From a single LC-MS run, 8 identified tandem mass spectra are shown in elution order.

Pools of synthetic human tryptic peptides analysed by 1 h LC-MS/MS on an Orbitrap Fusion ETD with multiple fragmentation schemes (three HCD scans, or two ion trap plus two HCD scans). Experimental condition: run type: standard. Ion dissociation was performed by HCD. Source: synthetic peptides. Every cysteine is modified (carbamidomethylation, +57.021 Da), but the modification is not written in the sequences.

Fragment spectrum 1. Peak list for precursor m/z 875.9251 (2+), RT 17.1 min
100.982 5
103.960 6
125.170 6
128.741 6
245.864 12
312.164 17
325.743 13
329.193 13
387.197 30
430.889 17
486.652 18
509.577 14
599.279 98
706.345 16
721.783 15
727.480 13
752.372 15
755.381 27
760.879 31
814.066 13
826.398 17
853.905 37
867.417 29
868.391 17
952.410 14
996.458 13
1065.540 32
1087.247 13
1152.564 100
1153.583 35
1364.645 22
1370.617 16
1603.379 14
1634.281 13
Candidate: TERPDSPAAAPGSGGAPGR
Confidence in the match: high
Could also be: n/a
Modifications: none
Precursor error: -2.2 ppm
Explained intensity: 56%
Residues whose order the peaks leave open: T1-E2, P4-D5, P7-A10, P11-A16, P17-R19
Fragment matches:
- y3, 329.193
- y9, 755.381
- y13, 1065.540
- y14, 1152.564
- y16, 1364.645
- y17++, 760.879
- b3, 387.197
- b5, 599.279
- b10, 996.458
- y3-NH3, 312.164
- y17-NH3++, 752.372
- precursor-NH3++, 867.417

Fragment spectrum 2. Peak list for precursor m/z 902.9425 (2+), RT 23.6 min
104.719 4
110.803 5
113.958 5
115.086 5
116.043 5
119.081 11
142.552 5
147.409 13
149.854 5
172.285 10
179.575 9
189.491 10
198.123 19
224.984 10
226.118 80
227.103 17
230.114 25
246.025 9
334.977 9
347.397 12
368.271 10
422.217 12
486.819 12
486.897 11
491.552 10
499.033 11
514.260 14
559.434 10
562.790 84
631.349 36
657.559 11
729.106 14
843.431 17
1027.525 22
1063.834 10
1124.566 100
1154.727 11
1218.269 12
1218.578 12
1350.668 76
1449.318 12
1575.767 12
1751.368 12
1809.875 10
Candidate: TQPQPEPPSPDQQVTR
Confidence in the match: high
Could also be: n/a
Modifications: none
Precursor error: -2.6 ppm
Explained intensity: 62%
Residues whose order the peaks leave open: T1-Q2, P3-Q4, P5-E6, P8-S9, P10-D11, Q12-R16
Fragment matches:
- y5, 631.349
- y7, 843.431
- y9, 1027.525
- y9++, 514.260
- y10, 1124.566
- y10++, 562.790
- y12, 1350.668
- y14, 1575.767
- b2, 230.114
- int QP-CO, 198.123
- int QP, 226.118
- int PE, 227.103

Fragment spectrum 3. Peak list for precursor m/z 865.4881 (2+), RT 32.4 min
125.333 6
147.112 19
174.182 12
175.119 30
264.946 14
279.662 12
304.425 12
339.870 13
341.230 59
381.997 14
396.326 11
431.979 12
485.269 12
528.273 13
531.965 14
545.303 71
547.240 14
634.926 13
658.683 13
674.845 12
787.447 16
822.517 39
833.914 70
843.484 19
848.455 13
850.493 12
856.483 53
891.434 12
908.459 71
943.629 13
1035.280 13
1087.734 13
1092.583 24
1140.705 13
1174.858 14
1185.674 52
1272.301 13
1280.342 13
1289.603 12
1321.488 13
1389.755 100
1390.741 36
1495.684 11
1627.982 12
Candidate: AIRPTVAIPHEPVSSR
Confidence in the match: high
Could also be: n/a
Modifications: none
Precursor error: -1.1 ppm
Explained intensity: 51%
Residues whose order the peaks leave open: A1-R3, P4-V6, A7-I8, P9-E11, P12-S15
Fragment matches:
- y1, 175.119
- y5, 545.303
- y8, 908.459
- y10, 1092.583
- y13, 1389.755
- b3, 341.230
- b8, 822.517
- b11, 1185.674
- y5-NH3, 528.273
- y8-NH3, 891.434
- precursor-H2O++, 856.483

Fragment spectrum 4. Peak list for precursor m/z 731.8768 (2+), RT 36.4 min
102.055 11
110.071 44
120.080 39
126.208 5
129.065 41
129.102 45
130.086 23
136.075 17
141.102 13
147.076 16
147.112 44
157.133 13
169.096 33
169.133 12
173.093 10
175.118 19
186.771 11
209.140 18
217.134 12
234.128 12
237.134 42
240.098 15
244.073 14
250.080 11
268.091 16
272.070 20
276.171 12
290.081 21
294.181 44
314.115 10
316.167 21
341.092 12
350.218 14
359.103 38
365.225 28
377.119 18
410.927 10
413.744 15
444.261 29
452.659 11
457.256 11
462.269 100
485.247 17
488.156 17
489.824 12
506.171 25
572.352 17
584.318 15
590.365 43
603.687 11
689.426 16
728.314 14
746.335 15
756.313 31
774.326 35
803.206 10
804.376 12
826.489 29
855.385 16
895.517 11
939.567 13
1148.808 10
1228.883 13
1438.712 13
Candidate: ECSFLHVKPAFK
Confidence in the match: very high
Could also be: n/a
Modifications: only the fixed ones
Precursor error: -3.3 ppm
Explained intensity: 67%
Residues whose order the peaks leave open: E1-C2
Fragment matches:
- y1, 147.112
- y2, 294.181
- y3, 365.225
- y4, 462.269
- y5, 590.365
- y6, 689.426
- y7, 826.489
- y7++, 413.744
- y8, 939.567
- b2, 290.081
- b3, 377.119
- b6, 774.326
- y1-H2O, 129.102
- y1-NH3, 130.086
- y2-H2O, 276.171
- y4-H2O, 444.261
- b2-H2O, 272.070
- b3-H2O, 359.103
- b4-H2O, 506.171
- b6-H2O, 756.313
- b7-H2O, 855.385
- a1, 102.055
- int PA-CO, 141.102
- int PA, 169.096
- int HV-CO, 209.140
- int HV, 237.134
- int PAF, 316.167
- int LHV, 350.218
- int SFLH, 485.247
- imm. H, 110.071
- imm. F, 120.080

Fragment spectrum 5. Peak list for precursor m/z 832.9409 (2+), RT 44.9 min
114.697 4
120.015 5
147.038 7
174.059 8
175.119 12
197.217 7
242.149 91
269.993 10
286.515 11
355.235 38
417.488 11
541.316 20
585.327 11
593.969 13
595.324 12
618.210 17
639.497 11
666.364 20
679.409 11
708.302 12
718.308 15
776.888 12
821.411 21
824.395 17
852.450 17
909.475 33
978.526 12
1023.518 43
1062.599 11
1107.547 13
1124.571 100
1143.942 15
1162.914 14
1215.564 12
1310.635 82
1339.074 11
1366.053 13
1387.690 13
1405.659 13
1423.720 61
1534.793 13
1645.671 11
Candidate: LQLWTNGSVAYSVAR
Confidence in the match: very high
Could also be: n/a
Modifications: none
Precursor error: -0.6 ppm
Explained intensity: 63%
Residues whose order the peaks leave open: L1-Q2, S8-V9, Y11-A14
Fragment matches:
- y1, 175.119
- y5, 595.324
- y6, 666.364
- y8, 852.450
- y9, 909.475
- y10, 1023.518
- y11, 1124.571
- y12, 1310.635
- y13, 1423.720
- b2, 242.149
- b3, 355.235
- b4, 541.316
- y11-NH3, 1107.547
- y14-NH3, 1534.793

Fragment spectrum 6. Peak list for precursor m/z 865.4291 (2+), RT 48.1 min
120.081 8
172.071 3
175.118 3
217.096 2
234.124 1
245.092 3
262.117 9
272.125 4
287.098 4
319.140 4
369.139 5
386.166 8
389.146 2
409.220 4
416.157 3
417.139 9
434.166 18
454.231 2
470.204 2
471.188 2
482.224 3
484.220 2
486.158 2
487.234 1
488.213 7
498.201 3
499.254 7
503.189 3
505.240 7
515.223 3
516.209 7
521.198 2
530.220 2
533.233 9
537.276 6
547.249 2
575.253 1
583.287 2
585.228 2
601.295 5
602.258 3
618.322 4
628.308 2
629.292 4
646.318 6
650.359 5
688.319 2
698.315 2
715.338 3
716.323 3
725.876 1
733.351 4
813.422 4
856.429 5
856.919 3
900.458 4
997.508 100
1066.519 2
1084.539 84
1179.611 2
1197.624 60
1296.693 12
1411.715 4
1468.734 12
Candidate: FNGDVLSPSYIQSFR
Confidence in the match: very high
Could also be: n/a
Modifications: none
Precursor error: -2.0 ppm
Explained intensity: 88%
Residues whose order the peaks leave open: F1-N2, S13-F14
Fragment matches:
- y1, 175.118
- y3, 409.220
- y4, 537.276
- y5, 650.359
- y6, 813.422
- y7, 900.458
- y8, 997.508
- y8++, 499.254
- y9, 1084.539
- y10, 1197.624
- y11, 1296.693
- y12, 1411.715
- y13, 1468.734
- b2, 262.117
- b3, 319.140
- b4, 434.166
- b5, 533.233
- b6, 646.318
- b7, 733.351
- y9-H2O, 1066.519
- y10-H2O, 1179.611
- y13-H2O++, 725.876
- b2-NH3, 245.092
- b4-H2O, 416.157
- b4-NH3, 417.139
- b5-H2O, 515.223
- b5-NH3, 516.209
- b6-H2O, 628.308
- b6-NH3, 629.292
- b7-H2O, 715.338
- b7-NH3, 716.323
- a2, 234.124
- a5, 505.240
- a6, 618.322
- precursor-H2O++, 856.429
- precursor-NH3++, 856.919
- int NG, 172.071
- int GDV, 272.125
- int NGD, 287.098
- int NGDV, 386.166
- imm. F, 120.081

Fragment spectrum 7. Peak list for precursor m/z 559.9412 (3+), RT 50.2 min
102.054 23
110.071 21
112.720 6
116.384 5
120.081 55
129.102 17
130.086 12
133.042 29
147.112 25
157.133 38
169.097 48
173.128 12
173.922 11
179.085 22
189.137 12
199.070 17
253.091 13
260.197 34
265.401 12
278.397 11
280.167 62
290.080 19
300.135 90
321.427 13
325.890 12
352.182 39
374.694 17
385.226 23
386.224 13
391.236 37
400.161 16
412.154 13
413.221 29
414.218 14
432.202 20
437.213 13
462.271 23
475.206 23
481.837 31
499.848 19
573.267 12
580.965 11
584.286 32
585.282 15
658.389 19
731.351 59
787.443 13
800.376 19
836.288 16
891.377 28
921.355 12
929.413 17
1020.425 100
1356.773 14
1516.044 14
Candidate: AIDHFFCEVPAMLK
Confidence in the match: very high
Could also be: n/a
Modifications: only the fixed ones
Precursor error: -2.2 ppm
Explained intensity: 66%
Residues whose order the peaks leave open: A1-H4
Fragment matches:
- y1, 147.112
- y2, 260.197
- y3, 391.236
- y4, 462.271
- y5++, 280.167
- y6, 658.389
- y7, 787.443
- b4, 437.213
- b5, 584.286
- b6, 731.351
- b7, 891.377
- b8, 1020.425
- y1-H2O, 129.102
- y1-NH3, 130.086
- a2, 157.133
- int PA, 169.097
- int DH, 253.091
- int CE, 290.080
- int PAM, 300.135
- int DHF, 400.161
- int PAML, 413.221
- int HFF, 432.202
- imm. E, 102.054
- imm. H, 110.071
- imm. F, 120.081
- imm. C(cam), 133.042

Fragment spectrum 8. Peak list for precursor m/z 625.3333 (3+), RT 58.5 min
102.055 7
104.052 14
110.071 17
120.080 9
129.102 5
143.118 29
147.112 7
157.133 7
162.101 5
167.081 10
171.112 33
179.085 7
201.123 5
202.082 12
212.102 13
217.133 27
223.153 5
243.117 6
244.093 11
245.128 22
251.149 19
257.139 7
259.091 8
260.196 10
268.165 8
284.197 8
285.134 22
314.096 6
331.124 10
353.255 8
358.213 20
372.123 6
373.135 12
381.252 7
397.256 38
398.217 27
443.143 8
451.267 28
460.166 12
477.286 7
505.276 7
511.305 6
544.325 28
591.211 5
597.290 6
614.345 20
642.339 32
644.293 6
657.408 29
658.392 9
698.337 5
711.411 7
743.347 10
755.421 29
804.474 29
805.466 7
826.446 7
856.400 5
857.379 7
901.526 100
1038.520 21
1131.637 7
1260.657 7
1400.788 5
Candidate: VALSNEEMVPFIFHLK
Confidence in the match: very high
Could also be: n/a
Modifications: none
Precursor error: -1.5 ppm
Explained intensity: 78%
Residues whose order the peaks leave open: V1-A2, S4-E7, M8-V9
Fragment matches:
- y1, 147.112
- y2, 260.196
- y3, 397.256
- y4, 544.325
- y5, 657.408
- y6, 804.474
- y7, 901.526
- y7++, 451.267
- y9, 1131.637
- b2, 171.112
- b3, 284.197
- b7, 743.347
- y1-H2O, 129.102
- b6-NH3, 597.290
- b8-NH3, 857.379
- a2, 143.118
- int LS, 201.123
- int SN, 202.082
- int PF-CO, 217.133
- int HL-CO, 223.153
- int NE, 244.093
- int PF, 245.128
- int HL, 251.149
- int FH-CO, 257.139
- int EE, 259.091
- int FH, 285.134
- int SNE, 331.124
- int PFI, 358.213
- int NEE, 373.135
- int IFH, 398.217
- int SNEE, 460.166
- int PFIF, 505.276
- int IFHL, 511.305
- int PFIFH, 642.339
- int PFIFHL, 755.421
- imm. E, 102.055
- imm. M, 104.052
- imm. H, 110.071
- imm. F, 120.080